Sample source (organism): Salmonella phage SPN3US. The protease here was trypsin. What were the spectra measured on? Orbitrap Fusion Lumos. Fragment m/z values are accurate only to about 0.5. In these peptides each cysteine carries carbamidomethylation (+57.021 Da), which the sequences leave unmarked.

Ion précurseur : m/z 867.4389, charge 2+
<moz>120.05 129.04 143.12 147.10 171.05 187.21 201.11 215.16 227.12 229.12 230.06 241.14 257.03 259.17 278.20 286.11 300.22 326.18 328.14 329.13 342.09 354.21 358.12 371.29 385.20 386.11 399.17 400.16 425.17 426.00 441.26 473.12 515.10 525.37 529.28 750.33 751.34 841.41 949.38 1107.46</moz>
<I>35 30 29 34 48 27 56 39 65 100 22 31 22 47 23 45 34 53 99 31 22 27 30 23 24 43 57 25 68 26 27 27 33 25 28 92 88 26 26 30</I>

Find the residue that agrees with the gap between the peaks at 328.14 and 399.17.
Peak-to-peak difference 71.03; matches alanine (A), residue mass 71.04.

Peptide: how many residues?
15 amino acid residues.

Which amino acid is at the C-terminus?
It is lysine (K).

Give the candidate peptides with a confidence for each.
LDVAVEELDPEVFMK
Probability correct: 99%

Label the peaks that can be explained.
147.10 -> y1, 278.20 -> y2, 425.17 -> y3, 750.33 -> y6, 1107.46 -> y9, 229.12 -> b2, 328.14 -> b3, 399.17 -> b4, 129.04 -> y1-H2O, 201.11 -> a2, 300.22 -> a3, 371.29 -> a4, 841.41 -> a8, 120.05 -> Imm-F, 426.00 -> y3 M+1

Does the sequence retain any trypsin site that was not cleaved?
Count: 0.

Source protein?
Uncharacterized protein (SPN3US_0121, G5DEL4), residues 31 to 45.